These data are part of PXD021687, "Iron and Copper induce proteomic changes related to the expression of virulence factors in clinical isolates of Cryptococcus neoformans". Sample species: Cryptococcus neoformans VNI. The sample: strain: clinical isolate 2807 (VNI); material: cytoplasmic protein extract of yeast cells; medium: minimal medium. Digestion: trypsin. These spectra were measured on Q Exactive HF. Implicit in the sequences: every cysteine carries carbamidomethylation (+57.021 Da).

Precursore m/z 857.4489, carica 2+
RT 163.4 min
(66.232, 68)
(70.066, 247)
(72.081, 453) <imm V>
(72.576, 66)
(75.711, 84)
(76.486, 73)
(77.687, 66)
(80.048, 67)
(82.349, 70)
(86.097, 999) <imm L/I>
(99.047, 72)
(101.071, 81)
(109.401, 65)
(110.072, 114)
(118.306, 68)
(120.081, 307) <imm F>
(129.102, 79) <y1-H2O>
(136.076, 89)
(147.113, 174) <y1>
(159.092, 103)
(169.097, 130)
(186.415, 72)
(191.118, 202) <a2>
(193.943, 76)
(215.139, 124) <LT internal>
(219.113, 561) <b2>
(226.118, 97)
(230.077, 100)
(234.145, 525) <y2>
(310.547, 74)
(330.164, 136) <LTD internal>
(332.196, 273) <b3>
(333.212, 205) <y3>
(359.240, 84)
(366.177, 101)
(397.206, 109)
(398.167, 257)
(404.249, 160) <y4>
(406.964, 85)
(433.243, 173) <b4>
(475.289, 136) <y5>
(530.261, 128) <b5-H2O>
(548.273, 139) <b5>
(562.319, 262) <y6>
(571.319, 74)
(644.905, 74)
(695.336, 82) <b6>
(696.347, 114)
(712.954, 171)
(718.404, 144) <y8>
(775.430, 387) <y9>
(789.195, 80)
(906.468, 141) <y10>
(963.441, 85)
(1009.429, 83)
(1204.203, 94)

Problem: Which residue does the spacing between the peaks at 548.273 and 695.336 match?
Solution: Here the gap is 147.063, a match for phenylalanine (F) with its residue mass of 147.068.

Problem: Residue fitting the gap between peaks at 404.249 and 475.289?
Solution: A difference of 71.040 is observed; it matches alanine (A), residue mass 71.037.

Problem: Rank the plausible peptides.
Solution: AFLTDFLMGGVSAAVSK
Confidence: almost certain, 99%
Competing matches: none found

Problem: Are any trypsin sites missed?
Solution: Missed cleavages: none.

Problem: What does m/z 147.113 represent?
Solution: m/z 147.113 = y1; the last residue (K), charge 1+.

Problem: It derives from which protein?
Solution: ADP/ATP translocase (CNAG_06101, J9VY34), residues 13 to 29.

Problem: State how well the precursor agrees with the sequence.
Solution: Referenced to the computed m/z of 857.4476, the error is +1.5 ppm.